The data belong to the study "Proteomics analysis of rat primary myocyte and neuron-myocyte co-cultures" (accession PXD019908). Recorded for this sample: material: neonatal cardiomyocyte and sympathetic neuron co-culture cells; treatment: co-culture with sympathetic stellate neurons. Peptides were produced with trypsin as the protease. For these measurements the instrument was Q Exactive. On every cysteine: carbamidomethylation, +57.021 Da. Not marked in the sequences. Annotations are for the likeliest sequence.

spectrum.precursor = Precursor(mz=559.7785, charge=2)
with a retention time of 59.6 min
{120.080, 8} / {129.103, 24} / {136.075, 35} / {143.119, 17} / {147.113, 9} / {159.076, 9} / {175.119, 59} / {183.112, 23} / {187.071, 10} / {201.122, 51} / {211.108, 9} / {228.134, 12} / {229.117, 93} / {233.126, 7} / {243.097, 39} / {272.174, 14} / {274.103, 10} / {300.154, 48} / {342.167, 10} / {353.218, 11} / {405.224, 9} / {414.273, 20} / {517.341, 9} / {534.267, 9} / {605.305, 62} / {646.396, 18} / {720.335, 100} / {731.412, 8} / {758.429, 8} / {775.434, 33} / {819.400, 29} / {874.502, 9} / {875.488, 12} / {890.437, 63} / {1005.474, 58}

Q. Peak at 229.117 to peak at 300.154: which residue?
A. The residue mass of alanine (A) is 71.037, which matches the gap of 71.037.

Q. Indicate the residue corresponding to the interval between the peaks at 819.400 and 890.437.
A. The residue mass of alanine (A) is 71.037, which matches the gap of 71.037.

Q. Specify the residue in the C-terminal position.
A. Arginine, R.

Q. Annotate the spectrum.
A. y1 = 175.119 | y3 = 405.224 | y4 = 534.267 | y5 = 605.305 | y6 = 720.335 | y7 = 819.400 | y8 = 890.437 | y9 = 1005.474 | b2 = 229.117 | b3 = 300.154 | b2-H2O = 211.108 | a2 = 201.122 | internal DA-CO = 159.076 | internal DA = 187.071

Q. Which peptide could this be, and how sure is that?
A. IDAVDAEMVR
How sure: 99%

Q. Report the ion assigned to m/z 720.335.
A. That's y6 at m/z 720.335, in other words the last 6 residues (DAEMVR), charge 1+.